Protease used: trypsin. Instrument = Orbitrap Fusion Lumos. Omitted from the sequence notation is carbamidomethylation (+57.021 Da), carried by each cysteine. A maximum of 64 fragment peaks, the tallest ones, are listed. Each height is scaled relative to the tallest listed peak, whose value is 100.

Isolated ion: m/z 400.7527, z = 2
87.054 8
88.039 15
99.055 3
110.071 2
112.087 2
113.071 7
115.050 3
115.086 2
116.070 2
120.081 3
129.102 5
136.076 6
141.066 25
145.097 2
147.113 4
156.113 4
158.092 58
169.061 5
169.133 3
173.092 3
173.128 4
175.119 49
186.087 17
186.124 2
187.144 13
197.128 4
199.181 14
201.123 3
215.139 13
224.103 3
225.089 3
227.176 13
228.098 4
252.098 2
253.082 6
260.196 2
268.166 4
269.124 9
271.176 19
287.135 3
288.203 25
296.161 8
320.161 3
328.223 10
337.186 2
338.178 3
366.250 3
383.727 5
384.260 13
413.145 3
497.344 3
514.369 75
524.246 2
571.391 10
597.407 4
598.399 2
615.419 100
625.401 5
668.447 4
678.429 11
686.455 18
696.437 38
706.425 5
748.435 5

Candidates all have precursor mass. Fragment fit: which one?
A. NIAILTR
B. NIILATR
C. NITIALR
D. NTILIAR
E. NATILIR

NATILIR (E).

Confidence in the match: 99%
Peak labels: 615.419 y5, 514.369 y4, 158.092 a2, 175.119 y1, 288.203 y2, 271.176 y2-NH3, 686.455 y6, 186.087 b2, 199.181 internal-IL-CO, 187.144 internal-TI-CO, 384.260 y3-NH3, 227.176 internal-IL, 215.139 internal-TI, 328.223 internal-TIL, 269.124 b3-H2O, 87.054 a1, 169.061 b2-NH3, 597.407 y5-H2O, 668.447 y6-H2O, 197.128 internal-TI-H2O, 287.135 b3, 497.344 y4-NH3, 173.092 internal-AT, 112.087 immonium R-NH3, 145.097 internal-AT-CO